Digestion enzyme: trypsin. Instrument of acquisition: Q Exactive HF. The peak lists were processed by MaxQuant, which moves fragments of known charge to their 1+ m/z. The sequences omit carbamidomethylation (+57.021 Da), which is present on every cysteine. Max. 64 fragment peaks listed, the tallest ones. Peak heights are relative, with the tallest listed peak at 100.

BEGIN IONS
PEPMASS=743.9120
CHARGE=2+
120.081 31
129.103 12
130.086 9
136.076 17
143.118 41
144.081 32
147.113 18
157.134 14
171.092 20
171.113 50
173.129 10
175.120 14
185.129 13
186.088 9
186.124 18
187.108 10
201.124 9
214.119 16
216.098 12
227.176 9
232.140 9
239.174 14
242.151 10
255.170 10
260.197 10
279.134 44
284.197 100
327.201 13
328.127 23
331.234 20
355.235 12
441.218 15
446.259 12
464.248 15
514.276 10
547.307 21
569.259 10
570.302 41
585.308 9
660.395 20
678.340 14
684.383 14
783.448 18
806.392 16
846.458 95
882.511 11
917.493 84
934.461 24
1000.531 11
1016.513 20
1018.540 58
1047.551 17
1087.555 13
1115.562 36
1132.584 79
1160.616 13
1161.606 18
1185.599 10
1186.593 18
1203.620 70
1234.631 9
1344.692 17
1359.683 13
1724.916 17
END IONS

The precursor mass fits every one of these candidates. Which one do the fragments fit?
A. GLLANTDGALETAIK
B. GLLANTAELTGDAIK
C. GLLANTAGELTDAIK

GLLANTAGELTDAIK, option C. Matches (b and y ions) = 10 for A, 12 for B and 14 for C.

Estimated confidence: confident
What each peak is:
129.103 → y1-H2O
130.086 → y1-NH3
143.118 → a2
147.113 → y1
157.134 → int LA-CO
171.113 → b2
185.129 → int LA
186.088 → int AN
216.098 → int NT
227.176 → int LL
260.197 → y2
284.197 → b3
331.234 → y3
355.235 → b4
446.259 → y4
547.307 → y5
660.395 → y6
846.458 → y8
917.493 → y9
1000.531 → y10-H2O
1018.540 → y10
1115.562 → y11-NH3
1132.584 → y11
1186.593 → y12-NH3
1203.620 → y12